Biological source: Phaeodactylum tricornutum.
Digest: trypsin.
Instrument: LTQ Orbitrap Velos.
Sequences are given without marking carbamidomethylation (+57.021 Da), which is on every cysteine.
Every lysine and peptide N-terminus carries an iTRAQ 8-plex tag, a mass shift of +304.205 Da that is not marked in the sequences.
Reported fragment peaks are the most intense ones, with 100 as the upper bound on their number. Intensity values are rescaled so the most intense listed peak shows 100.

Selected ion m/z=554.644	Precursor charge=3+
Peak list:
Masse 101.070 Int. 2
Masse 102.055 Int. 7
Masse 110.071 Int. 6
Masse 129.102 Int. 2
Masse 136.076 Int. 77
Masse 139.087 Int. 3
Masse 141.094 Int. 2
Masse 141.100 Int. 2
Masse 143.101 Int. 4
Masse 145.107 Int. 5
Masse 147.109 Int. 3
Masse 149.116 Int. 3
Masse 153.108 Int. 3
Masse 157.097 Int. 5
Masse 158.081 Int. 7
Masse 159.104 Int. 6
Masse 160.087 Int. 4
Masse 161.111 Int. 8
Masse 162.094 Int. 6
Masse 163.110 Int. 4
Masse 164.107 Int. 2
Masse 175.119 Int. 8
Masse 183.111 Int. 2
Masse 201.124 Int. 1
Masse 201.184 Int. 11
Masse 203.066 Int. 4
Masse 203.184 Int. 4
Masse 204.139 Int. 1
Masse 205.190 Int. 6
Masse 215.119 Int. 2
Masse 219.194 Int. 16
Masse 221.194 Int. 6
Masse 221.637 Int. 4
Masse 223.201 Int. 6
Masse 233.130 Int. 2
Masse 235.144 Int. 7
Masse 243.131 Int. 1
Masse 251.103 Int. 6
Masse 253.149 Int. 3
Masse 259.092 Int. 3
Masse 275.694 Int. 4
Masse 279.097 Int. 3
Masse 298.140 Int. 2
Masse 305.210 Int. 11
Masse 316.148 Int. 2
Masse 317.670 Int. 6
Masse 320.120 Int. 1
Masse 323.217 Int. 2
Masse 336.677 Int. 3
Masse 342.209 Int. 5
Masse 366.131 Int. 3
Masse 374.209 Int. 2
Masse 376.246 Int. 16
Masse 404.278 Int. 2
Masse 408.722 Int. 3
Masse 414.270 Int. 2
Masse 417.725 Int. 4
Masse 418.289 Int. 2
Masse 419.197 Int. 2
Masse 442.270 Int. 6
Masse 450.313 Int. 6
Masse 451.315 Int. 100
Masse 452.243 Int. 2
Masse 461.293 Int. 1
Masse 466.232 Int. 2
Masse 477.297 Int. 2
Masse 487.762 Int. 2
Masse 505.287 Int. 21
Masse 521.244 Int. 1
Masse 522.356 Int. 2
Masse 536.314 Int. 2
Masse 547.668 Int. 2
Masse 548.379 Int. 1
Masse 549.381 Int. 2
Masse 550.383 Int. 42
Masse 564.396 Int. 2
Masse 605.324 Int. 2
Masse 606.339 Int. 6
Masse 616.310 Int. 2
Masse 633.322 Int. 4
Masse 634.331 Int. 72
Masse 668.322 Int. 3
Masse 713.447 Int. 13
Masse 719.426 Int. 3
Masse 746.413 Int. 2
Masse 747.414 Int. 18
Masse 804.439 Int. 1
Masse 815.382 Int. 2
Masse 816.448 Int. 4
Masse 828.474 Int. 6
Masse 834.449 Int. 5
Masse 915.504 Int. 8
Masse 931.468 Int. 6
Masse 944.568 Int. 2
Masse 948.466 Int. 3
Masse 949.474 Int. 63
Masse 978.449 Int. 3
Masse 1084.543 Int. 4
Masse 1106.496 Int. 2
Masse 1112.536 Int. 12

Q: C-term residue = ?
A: Lysine (K)

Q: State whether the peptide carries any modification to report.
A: No, there is none to report.

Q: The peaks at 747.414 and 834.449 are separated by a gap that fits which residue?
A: The step is 87.035; serine (S) has residue mass 87.032 and matches it.

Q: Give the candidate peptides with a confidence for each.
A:
- AEELSDYVK (prob. 0.99)

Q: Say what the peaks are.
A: 102.055 = immonium E | 136.076 = immonium Y | 183.111 = internal LS-H2O | 201.124 = internal LS | 203.066 = internal SD | 243.131 = internal EL | 251.103 = internal DY-CO | 259.092 = internal EE | 275.694 = y_2^2 | 279.097 = internal DY | 298.140 = internal LSD-H2O | 305.210 = tag ion | 316.148 = internal LSD | 376.246 = b_1 | 451.315 = y_1 | 477.297 = a_2 | 505.287 = b_2 | 550.383 = y_2 | 606.339 = a_3 | 634.331 = b_3 | 713.447 = y_3 | 747.414 = b_4 | 828.474 = y_4 | 834.449 = b_5 | 915.504 = y_5 | 931.468 = b_6-H2O | 949.474 = b_6 | 1084.543 = a_7 | 1112.536 = b_7

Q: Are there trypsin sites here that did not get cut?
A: No, none.

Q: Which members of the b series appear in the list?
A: b1, b2, b3, b4, b5, b6 and b7.

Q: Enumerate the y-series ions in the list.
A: y1, y2, y3, y4 and y5.